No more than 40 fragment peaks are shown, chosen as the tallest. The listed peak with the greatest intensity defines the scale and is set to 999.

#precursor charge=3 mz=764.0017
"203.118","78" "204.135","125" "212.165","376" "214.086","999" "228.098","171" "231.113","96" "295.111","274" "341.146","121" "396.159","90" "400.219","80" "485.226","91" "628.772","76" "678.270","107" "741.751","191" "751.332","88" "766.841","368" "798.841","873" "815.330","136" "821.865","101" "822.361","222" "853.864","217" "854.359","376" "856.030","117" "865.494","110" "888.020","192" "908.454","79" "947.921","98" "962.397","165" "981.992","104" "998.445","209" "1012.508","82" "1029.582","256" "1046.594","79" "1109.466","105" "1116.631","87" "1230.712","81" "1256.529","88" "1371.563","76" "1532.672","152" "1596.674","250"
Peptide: FM[Oxidation]TGIQPQDFFFHC[Nethylmaleimide]M[Oxidation]AGR, 0.99
PTMs: oxidation on M2, N-ethylmaleimide on C14 and oxidation on M15
Chemical formula: C103H144N26O28S3
Precursor error: +1.2 ppm
Share of listed intensity explained: 53%
Cleavages seen: 9 of 17
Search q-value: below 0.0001
Species: Drosophila melanogaster
Order not fixed by the main ion series: F1-M2, G4-Q6, P7-Q8, C14-R18
Interpreted peaks: b2-CH4SO (231.11); b2 (295.11); internal PQD (341.15); b3 (396.16); internal TGIQ (400.22); y9++ (628.77); y5 (678.27); y6-CH4SO (751.33); y12-CH4SO++ (766.84); y12++ (798.84); y6 (815.33); y13-H2O++ (853.86); y13-NH3++ (854.36); y15++ (947.92); y7 (962.40); y16++ (998.45); y8 (1109.47); y9 (1256.53); y10 (1371.56); y12-CH4SO (1532.67); y12 (1596.67)

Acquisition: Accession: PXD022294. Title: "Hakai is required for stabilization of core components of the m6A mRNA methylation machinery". The sample material stems from Drosophila melanogaster. Recorded for this sample: strain: S2R+; material: cells; genotype: control knockdown (lacZ dsRNA). Protein digestion was performed with trypsin. Instrument and fragmentation method: Q Exactive Plus, HCD.